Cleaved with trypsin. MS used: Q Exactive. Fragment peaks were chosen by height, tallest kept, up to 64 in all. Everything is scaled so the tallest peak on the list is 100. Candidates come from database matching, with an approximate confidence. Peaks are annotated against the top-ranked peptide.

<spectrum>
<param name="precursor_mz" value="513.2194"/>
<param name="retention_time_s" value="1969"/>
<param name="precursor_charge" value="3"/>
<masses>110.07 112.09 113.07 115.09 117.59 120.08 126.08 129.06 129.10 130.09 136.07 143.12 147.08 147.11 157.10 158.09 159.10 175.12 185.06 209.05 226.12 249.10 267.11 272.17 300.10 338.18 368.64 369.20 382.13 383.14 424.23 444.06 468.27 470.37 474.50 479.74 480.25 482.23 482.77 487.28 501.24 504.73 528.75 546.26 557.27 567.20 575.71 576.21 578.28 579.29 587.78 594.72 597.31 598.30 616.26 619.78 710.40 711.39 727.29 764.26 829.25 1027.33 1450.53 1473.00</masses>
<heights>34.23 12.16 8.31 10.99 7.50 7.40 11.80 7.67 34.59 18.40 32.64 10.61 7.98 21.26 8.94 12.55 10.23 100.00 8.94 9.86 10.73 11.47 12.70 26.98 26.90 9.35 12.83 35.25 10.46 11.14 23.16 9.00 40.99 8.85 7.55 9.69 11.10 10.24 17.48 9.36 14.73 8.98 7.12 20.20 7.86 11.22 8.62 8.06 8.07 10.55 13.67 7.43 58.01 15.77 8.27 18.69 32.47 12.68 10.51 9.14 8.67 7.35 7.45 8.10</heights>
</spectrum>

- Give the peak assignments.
  175.12 y1 +R
369.20 y3 +GH
468.27 y4 +V
597.31 y5 +E
710.40 y6 +I
424.23 y7^2 +H
546.26 y9^2 +DE
619.78 y10^2 +M(ox)
300.10 b3 +(pyro)-QGM
158.09 y1-NH3
579.29 y5-H2O
479.74 y8-H2O^2
587.78 y10-CH4SO^2
383.14 b4-CH4SO
764.26 b7-CH4SO
129.10 VG-CO internal
157.10 VG internal
249.10 EH-H2O internal
267.11 EH internal
382.13 DEH internal
110.07 imm H
112.09 imm R-NH3

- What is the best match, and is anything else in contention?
  (pyro)-QGMM(ox)DEHIEVGHR (0.99)

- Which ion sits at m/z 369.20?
  That peak, m/z 369.20, is y3: the last 3 residues (GHR), charge 1+.